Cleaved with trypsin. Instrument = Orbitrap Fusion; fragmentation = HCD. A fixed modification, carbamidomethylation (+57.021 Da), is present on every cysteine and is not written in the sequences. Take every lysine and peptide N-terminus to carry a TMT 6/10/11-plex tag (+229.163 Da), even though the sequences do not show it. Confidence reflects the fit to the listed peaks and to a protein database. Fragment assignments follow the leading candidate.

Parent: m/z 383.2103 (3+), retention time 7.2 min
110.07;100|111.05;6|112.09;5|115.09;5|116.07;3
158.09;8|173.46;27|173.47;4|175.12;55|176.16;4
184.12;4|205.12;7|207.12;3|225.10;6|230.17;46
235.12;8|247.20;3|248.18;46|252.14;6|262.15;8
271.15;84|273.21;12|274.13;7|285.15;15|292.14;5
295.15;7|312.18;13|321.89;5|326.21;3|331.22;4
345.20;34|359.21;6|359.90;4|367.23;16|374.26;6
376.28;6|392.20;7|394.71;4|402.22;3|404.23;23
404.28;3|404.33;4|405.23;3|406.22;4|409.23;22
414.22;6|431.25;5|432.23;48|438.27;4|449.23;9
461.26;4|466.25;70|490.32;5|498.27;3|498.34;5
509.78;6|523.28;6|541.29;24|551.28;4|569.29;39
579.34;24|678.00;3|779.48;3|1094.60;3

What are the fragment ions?
y1	175.12
y2	312.18
y3	409.23
y3^2	205.12
y4	466.25
y5	579.34
y7^2	402.22
b1	345.20
b2	432.23
b3	569.29
b3^2	285.15
y1-NH3	158.09
y2-NH3	295.15
y3-NH3	392.20
y4-NH3	449.23
b2-H2O	414.22
b3-H2O	551.28
a2	404.23
a3	541.29
PH-CO internal	207.12
SH internal	225.10
PH internal	235.12
GPH internal	292.14
Imm-H	110.07
Imm-R-NH3	112.09
whole tag	230.17

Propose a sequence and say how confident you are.
1. DSHLGPHR (firm, 99%)

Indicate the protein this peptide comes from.
Presenilin-1 (PSEN1, P49768), residues 345 to 352.

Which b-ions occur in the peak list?
b1, b2 and b3.

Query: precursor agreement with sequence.
The calculated m/z comes out at 383.2105, for an error of -0.5 ppm.

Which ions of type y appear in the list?
y1, y2, y3, y4, y5 and y7.